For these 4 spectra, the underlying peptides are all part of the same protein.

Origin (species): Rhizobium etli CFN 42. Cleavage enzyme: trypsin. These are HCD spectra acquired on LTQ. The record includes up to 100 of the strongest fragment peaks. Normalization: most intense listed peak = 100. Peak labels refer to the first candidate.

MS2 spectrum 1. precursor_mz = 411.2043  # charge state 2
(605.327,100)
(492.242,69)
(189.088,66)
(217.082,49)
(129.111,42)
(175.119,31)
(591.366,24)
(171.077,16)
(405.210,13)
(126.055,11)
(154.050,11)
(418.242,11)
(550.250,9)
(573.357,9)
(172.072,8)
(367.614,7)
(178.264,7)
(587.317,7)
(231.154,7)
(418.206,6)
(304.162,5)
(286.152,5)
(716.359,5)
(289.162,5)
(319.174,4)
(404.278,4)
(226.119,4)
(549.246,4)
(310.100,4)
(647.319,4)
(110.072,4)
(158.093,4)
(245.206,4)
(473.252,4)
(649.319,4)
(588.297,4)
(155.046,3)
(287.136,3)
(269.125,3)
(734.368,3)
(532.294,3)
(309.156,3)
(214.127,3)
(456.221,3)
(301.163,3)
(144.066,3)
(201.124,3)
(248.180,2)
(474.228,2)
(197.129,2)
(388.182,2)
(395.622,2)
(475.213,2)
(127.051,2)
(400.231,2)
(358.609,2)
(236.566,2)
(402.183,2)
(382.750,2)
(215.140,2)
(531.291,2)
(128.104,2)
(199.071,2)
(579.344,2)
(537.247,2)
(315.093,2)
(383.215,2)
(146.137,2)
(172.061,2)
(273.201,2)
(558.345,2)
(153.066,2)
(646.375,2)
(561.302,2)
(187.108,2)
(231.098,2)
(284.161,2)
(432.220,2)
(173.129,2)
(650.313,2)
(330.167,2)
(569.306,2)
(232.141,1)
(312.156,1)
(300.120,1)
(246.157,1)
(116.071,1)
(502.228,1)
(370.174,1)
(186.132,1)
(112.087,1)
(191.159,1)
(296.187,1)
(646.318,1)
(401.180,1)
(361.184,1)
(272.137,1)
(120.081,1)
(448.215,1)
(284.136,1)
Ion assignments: 175.119 [y1 +R] | 304.162 [y2 +E] | 405.210 [y3 +T] | 492.242 [y4 +S] | 605.327 [y5 +L] | 734.368 [y6 +E] | 217.082 [b2 +SE] | 330.167 [b3 +L] | 158.093 [y1-17] | 286.152 [y2-18] | 287.136 [y2-17] | 388.182 [y3-17] | 474.228 [y4-18] | 475.213 [y4-17] | 587.317 [y5-18] | 588.297 [y5-17] | 716.359 [y6-18] | 199.071 [b2-18] | 312.156 [b3-18] | 189.088 [a2] | 173.129 [int LS-28] | 201.124 [int LS] | 231.098 [int TE] | 112.087 [immonium R-17]
Likeliest peptide: SELSTER, firm

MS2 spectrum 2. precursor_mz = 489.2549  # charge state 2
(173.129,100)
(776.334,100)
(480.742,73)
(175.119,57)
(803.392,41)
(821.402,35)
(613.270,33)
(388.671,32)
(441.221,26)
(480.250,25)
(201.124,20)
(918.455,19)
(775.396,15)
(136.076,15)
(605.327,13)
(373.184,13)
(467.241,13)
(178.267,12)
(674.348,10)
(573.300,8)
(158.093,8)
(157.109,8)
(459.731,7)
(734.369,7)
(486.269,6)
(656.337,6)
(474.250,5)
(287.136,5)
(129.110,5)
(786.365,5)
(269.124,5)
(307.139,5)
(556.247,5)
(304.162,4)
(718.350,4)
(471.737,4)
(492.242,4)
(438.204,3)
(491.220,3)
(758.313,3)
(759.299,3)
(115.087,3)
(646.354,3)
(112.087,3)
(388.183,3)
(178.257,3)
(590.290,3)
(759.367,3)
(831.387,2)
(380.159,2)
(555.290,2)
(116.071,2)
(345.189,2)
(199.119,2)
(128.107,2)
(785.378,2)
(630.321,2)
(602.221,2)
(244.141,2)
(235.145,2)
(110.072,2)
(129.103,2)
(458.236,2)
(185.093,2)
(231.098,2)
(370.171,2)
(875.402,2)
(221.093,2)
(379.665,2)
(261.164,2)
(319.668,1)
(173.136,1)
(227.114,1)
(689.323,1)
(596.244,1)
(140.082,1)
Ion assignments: 175.119 [y1 +R] | 304.162 [y2 +E] | 492.242 [y4 +ST] | 605.327 [y5 +L] | 734.369 [y6 +E] | 821.402 [y7 +S] | 244.141 [b2 +RS] | 373.184 [b3 +E] | 486.269 [b4 +L] | 573.300 [b5 +S] | 674.348 [b6 +T] | 803.392 [b7 +E] | 157.109 [y1-18] | 158.093 [y1-17] | 287.136 [y2-17] | 388.183 [y3-17] | 227.114 [b2-17] | 555.290 [b5-18] | 656.337 [b6-18] | 785.378 [b7-18] | 786.365 [b7-17] | 345.189 [a3] | 646.354 [a6] | 775.396 [a7] | 480.250 [precursor-18^2] | 480.742 [precursor-17^2] | 112.087 [immonium R-17]
Likeliest peptide: RSELSTER, firm
Probably mixed in: TVYGDHER (2+, m/z 488.73): 201.124 [b2] | 441.221 [y3] | 556.247 [y4] | 613.270 [y5] | 776.334 [y6] | 875.402 [y7]

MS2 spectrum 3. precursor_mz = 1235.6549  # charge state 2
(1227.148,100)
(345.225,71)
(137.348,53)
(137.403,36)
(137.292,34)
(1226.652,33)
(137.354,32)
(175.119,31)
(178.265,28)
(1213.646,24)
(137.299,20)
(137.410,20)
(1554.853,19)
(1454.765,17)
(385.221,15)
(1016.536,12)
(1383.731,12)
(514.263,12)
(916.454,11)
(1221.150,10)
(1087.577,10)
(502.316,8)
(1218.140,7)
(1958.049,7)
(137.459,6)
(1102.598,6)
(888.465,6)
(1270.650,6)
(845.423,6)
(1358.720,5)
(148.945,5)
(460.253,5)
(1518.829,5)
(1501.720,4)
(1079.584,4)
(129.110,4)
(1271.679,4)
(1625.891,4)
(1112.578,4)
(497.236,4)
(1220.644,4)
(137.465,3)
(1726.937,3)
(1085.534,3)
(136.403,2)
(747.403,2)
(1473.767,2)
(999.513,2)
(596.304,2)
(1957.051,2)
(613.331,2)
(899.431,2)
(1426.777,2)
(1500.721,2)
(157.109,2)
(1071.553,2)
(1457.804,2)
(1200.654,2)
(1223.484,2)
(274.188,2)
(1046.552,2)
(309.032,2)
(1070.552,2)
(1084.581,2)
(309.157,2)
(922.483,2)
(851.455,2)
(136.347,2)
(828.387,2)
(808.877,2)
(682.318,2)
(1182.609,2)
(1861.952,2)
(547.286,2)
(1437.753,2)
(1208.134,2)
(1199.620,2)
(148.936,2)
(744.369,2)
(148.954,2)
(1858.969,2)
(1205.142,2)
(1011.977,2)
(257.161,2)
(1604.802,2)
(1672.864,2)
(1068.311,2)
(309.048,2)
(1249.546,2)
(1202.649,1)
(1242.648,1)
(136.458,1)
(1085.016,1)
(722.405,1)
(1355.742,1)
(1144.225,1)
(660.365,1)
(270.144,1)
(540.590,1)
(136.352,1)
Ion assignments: 175.119 [y1 +R] | 274.188 [y2 +V] | 345.225 [y3 +A] | 460.253 [y4 +D] | 547.286 [y5 +S] | 660.365 [y6 +L] | 747.403 [y7 +S] | 1016.536 [y10 +PTA] | 1087.577 [y11 +A] | 1200.654 [y12 +I] | 1358.720 [y14 +SA] | 1457.804 [y15 +V] | 1554.853 [y16 +P] | 1625.891 [y17 +A] | 1726.937 [y18 +T] | 1957.051 [y20 +VM] | 385.221 [b3 +RVE] | 514.263 [b4 +E] | 613.331 [b5 +V] | 744.369 [b6 +M] | 845.423 [b7 +T] | 916.454 [b8 +A] | 1112.578 [b10 +PV] | 1199.620 [b11 +S] | 1270.650 [b12 +A] | 1383.731 [b13 +I] | 1454.765 [b14 +A] | 157.109 [y1-18] | 257.161 [y2-17] | 999.513 [y10-17] | 1070.552 [y11-17] | 497.236 [b4-17] | 596.304 [b5-17] | 828.387 [b7-17] | 899.431 [b8-17] | 1437.753 [b14-17] | 888.465 [a8] | 1084.581 [a10] | 1242.648 [a12] | 1355.742 [a13] | 1426.777 [a14] | 1226.652 [precursor-18^2] | 1227.148 [precursor-17^2] | 270.144 [int TAP] | 1071.553 [y11-17 iso1]
Likeliest peptide: RVEEVMTAPVSAIAPTASLSDAVR, firm

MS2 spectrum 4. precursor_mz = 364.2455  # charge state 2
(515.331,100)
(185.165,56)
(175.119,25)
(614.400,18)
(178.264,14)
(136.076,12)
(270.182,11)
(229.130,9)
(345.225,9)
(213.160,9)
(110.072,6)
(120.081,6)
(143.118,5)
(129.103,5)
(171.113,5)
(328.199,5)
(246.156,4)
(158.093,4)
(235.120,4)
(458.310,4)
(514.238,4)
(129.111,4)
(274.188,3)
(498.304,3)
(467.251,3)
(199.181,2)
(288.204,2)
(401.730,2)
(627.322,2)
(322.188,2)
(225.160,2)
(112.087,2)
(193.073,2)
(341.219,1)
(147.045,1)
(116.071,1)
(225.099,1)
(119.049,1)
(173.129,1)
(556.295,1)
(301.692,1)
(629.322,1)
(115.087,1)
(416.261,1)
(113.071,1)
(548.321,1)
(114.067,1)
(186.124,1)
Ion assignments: 175.119 [y1 +R] | 246.156 [y2 +A] | 345.225 [y3 +V] | 458.310 [y4 +I] | 515.331 [y5 +G] | 614.400 [y6 +V] | 213.160 [b2 +LV] | 270.182 [b3 +G] | 158.093 [y1-17] | 229.130 [y2-17] | 328.199 [y3-17] | 498.304 [y5-17] | 185.165 [a2] | 143.118 [int GI-28] | 171.113 [int GI] | 341.219 [int GIVA] | 112.087 [immonium R-17]
Likeliest peptide: LVGIVAR, firm

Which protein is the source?
Hypothetical conserved protein (RHE_PC00107, Q2K1F2).

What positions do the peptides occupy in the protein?
RSELSTER (56-63), SELSTER (57-63), RVEEVMTAPVSAIAPTASLSDAVR (89-112), LVGIVAR (130-136).

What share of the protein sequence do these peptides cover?
Residues covered: 39; residues in the protein: 240; coverage: 16%.